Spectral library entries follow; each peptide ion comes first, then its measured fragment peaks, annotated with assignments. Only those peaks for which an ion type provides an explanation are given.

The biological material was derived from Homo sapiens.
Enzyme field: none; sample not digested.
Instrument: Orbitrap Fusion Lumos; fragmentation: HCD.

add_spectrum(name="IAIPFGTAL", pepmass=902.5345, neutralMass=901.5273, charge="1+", peak_mz=[185.128, 203.139, 282.180, 288.134, 302.150, 304.186, 306.144, 343.197, 358.215, 361.208, 377.182, 403.197, 415.234, 429.248, 474.234, 490.266, 508.276, 587.318, 605.329, 718.414, 753.426], rel=[10, 6, 5, 4, 28, 3, 3, 8, 4, 4, 5, 34, 5, 3, 32, 7, 6, 43, 100, 11, 5], label=["b2", "y2", "internal AIP", "internal FGT-H2O", "internal PFG", "y3", "internal FGT", "y4-H2O", "internal IPF", "y4", "internal FGTA", "internal PFGT", "internal IPFG", "internal AIPF", "internal PFGTA", "y5-H2O", "y5", "y6-H2O", "y6", "y7", "b8-H2O"])
Match confidence: 0.99

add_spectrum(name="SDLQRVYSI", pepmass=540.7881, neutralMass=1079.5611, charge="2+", peak_mz=[132.102, 136.076, 175.071, 201.124, 203.066, 219.134, 223.108, 235.144, 251.103, 263.139, 300.659, 382.196, 531.783, 600.311, 637.367, 671.385, 699.379, 747.417, 765.426, 834.447, 862.442, 878.510, 921.481, 931.463, 949.474, 993.539], rel=[38, 89, 18, 14, 29, 84, 12, 20, 18, 8, 7, 8, 17, 49, 37, 24, 70, 23, 75, 35, 100, 63, 12, 24, 58, 9], label=["y1", "Y immonium", "a2", "y2-H2O", "b2", "y2", "internal YS-CO", "internal VY-CO", "internal YS", "internal VY", "b5++", "y3", "p-H2O++", "b5", "y5", "a6", "b6", "y6-H2O", "y6", "a7", "b7", "y7", "a8", "b8-H2O", "b8", "y8"])
Match confidence: 0.99

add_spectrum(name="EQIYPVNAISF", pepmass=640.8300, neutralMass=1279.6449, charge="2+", peak_mz=[120.081, 136.076, 166.086, 169.133, 173.129, 186.087, 197.129, 201.123, 235.108, 240.098, 253.118, 258.108, 299.172, 311.171, 353.182, 371.192, 382.208, 474.235, 495.292, 516.244, 534.255, 582.326, 631.309, 712.370, 730.377, 747.409, 844.418, 887.468, 897.448, 898.439, 915.457], rel=[37, 17, 70, 7, 7, 7, 7, 9, 13, 25, 100, 34, 10, 40, 45, 25, 59, 7, 15, 17, 17, 14, 10, 6, 23, 7, 26, 5, 23, 15, 45], label=["F immonium", "Y immonium", "y1", "internal PV-CO", "internal IS-CO", "internal NA", "internal PV", "internal IS", "y2-H2O", "b2-H2O", "y2", "b2", "internal NAI", "internal PVN", "b3-H2O", "b3", "internal PVNA", "internal YPVN", "internal PVNAI", "b4-H2O", "b4", "internal PVNAIS", "b5", "b6-H2O", "b6", "y7", "b7", "a8", "b8-H2O", "b8-NH3", "b8"])
Match confidence: 0.99

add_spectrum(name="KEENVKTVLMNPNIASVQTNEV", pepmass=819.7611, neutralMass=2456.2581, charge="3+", peak_mz=[229.118, 240.134, 242.114, 325.187, 326.146, 327.130, 345.140, 396.224, 572.269, 590.279, 600.300, 635.330, 643.844, 728.394, 740.880, 749.392, 749.892, 797.420, 805.933, 841.455, 875.963, 884.967, 925.496, 934.497, 998.530, 999.027, 1041.594, 1172.633, 1269.658, 1286.675], rel=[100, 26, 31, 57, 32, 24, 47, 37, 23, 23, 56, 29, 39, 28, 31, 76, 100, 26, 65, 65, 78, 50, 40, 30, 23, 36, 23, 65, 38, 100], label=["y2-H2O", "b2-H2O", "b4-H2O++", "internal PNI", "internal NPN", "internal TNE-H2O", "internal TNE", "internal PNIA", "y5-H2O", "y5", "b5", "b11-NH3++", "b11++", "b6", "b13-NH3++", "b13++", "b13++ isotope", "b14-NH3++", "b14++", "b15++", "b16-H2O++", "b16++", "b17-H2O++", "b17++", "b18++", "b18++ isotope", "b9", "b10", "b11-NH3", "b11"])
Match confidence: 0.99